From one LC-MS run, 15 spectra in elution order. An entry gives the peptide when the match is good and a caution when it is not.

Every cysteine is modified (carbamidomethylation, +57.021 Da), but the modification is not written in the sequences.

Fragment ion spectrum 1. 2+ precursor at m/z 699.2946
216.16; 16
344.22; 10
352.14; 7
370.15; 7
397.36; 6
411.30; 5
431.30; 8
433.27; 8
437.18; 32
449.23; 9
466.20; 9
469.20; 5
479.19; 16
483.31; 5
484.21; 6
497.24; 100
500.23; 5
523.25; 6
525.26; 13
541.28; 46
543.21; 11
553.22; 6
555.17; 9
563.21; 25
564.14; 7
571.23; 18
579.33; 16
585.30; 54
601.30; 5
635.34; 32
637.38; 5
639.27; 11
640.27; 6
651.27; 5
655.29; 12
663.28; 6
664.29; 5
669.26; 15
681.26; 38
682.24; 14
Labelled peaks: -
Peptide matches: not identified
Precursor neutral mass: 1396.575 Da

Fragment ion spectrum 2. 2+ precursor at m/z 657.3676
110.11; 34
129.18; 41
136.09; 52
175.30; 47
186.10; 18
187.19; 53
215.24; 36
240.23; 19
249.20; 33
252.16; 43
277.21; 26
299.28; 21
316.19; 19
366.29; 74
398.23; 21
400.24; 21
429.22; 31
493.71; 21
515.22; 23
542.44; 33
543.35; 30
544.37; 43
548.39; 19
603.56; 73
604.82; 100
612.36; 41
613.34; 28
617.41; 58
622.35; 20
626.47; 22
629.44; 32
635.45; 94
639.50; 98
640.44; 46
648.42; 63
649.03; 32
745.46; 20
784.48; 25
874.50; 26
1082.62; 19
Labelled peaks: y1 175.30 | y5 544.37 | y9++ 493.71 | b2 215.24 | b4 400.24 | b10 1082.62 | y7-NH3 784.48 | a2 187.19 | p-H2O++ 648.42
Peptide matches:
1. TLNALTRPSQGR | 0.90
Modifications: none
Theoretical neutral mass: 1312.7211 Da
Precursor neutral mass: 1312.721 Da

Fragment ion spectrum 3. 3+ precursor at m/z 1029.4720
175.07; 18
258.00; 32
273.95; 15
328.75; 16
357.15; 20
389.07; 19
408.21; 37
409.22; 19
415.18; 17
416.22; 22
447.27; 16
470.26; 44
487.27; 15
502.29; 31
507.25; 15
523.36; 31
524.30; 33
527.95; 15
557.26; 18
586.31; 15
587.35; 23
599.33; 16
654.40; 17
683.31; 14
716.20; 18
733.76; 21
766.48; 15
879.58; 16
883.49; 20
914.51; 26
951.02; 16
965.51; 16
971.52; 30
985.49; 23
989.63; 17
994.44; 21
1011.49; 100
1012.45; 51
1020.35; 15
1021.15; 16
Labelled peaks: -
Peptide matches: unknown
Precursor neutral mass: 3085.394 Da

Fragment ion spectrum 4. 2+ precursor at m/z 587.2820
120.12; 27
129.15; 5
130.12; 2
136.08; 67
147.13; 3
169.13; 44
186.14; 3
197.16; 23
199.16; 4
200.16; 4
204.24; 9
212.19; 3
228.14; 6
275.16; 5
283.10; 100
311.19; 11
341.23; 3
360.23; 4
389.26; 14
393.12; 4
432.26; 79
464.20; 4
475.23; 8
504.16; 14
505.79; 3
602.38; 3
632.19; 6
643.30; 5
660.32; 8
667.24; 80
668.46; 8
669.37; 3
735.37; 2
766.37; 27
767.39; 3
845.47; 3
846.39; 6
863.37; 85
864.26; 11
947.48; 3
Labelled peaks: y1 147.13 | y2 204.24 | y3 275.16 | y4 389.26 | y5 504.16 | y6 667.24 | y7 766.37 | y8 863.37 | y8++ 432.26 | y9++ 505.79 | b2 311.19 | y1-H2O 129.15 | y2-H2O 186.14 | y8-H2O 845.47 | y8-NH3 846.39 | a2 283.10 | F immonium 120.12 | y8 iso1 864.26
Peptide matches:
1. YFPVYDNAGK | 0.99
Modifications: none
Theoretical neutral mass: 1172.5502 Da
Precursor neutral mass: 1172.549 Da

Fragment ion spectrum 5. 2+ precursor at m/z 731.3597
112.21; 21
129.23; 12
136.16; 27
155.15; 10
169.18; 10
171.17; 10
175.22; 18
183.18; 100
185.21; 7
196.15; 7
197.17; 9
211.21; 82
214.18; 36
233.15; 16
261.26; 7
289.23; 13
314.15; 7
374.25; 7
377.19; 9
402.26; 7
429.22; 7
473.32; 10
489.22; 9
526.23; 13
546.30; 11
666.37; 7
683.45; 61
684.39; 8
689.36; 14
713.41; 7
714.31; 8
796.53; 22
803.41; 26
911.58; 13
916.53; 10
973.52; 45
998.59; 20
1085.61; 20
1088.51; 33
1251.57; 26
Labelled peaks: -
Peptide matches: unknown
Precursor neutral mass: 1460.705 Da

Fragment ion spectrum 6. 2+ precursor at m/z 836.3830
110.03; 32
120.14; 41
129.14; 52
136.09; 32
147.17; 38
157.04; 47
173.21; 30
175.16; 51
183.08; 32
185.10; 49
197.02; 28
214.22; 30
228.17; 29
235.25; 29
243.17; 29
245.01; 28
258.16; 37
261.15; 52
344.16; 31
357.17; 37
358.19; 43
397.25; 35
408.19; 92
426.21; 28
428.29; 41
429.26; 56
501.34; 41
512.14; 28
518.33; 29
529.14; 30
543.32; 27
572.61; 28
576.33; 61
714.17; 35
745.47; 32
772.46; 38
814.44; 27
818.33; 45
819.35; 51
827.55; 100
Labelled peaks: -
Peptide matches: unassigned
Precursor neutral mass: 1670.751 Da

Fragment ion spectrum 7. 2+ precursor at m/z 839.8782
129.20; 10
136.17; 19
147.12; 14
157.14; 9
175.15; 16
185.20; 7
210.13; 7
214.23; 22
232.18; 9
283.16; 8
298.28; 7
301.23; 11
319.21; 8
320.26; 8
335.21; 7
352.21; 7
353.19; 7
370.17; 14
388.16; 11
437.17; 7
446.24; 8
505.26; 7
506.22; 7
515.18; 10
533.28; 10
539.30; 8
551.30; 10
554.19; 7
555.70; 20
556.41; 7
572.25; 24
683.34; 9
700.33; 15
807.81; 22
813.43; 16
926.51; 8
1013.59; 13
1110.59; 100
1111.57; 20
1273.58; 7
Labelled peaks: -
Peptide matches: no reliable match
Precursor neutral mass: 1677.742 Da

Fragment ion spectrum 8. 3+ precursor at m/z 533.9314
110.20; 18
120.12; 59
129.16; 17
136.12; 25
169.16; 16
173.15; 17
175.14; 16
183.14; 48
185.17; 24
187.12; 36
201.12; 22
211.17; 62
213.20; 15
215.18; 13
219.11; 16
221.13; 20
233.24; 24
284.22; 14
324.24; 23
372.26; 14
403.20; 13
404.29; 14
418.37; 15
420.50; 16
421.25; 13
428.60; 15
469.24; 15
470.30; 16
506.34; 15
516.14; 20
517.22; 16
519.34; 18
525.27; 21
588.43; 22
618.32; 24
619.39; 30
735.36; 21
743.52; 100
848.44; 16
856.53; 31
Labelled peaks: -
Peptide matches: no peptide assigned
Precursor neutral mass: 1598.772 Da

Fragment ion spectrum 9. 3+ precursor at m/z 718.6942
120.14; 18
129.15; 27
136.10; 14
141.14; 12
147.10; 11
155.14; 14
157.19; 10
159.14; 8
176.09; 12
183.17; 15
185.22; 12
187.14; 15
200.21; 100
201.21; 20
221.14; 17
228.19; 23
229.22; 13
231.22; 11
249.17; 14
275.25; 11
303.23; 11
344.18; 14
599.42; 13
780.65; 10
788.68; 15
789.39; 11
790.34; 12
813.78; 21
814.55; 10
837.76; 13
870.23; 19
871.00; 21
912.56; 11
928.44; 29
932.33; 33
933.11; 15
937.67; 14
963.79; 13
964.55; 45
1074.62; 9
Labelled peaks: -
Peptide matches: no confident match
Precursor neutral mass: 2153.061 Da

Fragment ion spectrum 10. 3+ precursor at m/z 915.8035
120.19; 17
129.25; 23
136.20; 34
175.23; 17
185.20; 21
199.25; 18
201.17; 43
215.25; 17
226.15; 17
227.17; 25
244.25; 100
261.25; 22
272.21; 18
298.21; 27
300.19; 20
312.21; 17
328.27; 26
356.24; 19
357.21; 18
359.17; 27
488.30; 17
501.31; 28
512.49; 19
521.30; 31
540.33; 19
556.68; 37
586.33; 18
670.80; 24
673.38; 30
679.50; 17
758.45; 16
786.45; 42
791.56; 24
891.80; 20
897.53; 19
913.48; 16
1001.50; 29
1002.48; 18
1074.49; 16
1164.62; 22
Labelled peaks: -
Peptide matches: unidentified
Precursor neutral mass: 2744.389 Da

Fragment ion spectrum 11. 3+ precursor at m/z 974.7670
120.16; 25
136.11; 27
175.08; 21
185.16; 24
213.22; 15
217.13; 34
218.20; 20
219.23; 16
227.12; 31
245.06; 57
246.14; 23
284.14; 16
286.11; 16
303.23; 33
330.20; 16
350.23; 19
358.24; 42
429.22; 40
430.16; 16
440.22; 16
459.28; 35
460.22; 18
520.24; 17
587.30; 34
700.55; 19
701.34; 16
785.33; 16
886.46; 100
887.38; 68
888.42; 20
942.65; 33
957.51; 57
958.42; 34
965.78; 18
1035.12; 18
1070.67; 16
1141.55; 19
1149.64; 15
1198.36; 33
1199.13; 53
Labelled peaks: -
Peptide matches: none found
Precursor neutral mass: 2921.279 Da

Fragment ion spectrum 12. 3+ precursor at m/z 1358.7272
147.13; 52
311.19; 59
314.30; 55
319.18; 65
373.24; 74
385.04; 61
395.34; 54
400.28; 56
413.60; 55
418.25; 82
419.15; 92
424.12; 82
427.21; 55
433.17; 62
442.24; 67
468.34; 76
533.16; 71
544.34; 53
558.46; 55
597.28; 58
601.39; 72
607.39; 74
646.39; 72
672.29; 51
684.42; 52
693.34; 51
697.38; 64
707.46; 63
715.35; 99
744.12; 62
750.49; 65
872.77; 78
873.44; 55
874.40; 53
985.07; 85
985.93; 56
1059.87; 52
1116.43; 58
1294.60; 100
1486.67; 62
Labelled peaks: -
Peptide matches: none found
Precursor neutral mass: 4073.160 Da

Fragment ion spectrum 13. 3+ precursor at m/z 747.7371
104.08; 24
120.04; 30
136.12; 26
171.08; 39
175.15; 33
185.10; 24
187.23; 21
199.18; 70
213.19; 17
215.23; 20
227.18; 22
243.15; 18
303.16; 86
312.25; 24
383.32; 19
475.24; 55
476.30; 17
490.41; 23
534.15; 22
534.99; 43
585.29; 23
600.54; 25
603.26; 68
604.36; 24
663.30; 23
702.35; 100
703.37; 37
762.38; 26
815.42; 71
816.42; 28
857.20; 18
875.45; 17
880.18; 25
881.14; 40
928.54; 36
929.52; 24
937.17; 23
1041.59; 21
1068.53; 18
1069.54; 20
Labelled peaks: -
Peptide matches: unassigned
Precursor neutral mass: 2240.189 Da

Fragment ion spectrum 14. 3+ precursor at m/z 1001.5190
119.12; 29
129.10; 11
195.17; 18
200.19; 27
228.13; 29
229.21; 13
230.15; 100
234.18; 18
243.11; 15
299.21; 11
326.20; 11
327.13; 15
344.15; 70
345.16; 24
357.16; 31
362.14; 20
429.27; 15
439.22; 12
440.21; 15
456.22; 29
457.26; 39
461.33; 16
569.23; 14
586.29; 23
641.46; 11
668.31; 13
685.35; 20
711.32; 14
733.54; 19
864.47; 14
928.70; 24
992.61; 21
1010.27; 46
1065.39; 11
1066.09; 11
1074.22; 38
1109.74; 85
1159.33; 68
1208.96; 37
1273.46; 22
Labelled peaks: -
Peptide matches: unknown
Precursor neutral mass: 3001.535 Da

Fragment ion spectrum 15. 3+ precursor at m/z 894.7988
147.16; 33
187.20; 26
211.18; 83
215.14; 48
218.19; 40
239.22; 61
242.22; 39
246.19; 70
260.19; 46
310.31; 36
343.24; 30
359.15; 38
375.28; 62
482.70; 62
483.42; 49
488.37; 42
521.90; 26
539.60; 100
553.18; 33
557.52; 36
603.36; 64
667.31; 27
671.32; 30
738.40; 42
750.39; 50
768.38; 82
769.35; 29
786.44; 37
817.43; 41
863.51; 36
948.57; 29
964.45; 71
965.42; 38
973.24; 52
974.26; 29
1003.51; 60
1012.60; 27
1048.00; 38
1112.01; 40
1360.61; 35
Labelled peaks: -
Peptide matches: unknown
Precursor neutral mass: 2681.375 Da

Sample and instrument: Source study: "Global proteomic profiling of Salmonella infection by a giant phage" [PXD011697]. Organism: Salmonella phage SPN3US. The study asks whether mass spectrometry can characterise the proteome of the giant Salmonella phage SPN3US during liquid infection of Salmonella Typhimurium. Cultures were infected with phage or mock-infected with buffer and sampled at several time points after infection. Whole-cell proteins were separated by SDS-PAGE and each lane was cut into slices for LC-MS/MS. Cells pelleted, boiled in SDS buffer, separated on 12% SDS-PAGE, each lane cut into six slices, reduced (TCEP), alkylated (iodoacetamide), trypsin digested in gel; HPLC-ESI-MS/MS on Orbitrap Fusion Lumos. Experimental condition: material: cells; medium: M9CA medium with glucose. The enzyme used for digestion was trypsin. Instrument: Orbitrap Fusion Lumos. Fragment tolerance: 0.5 m/z.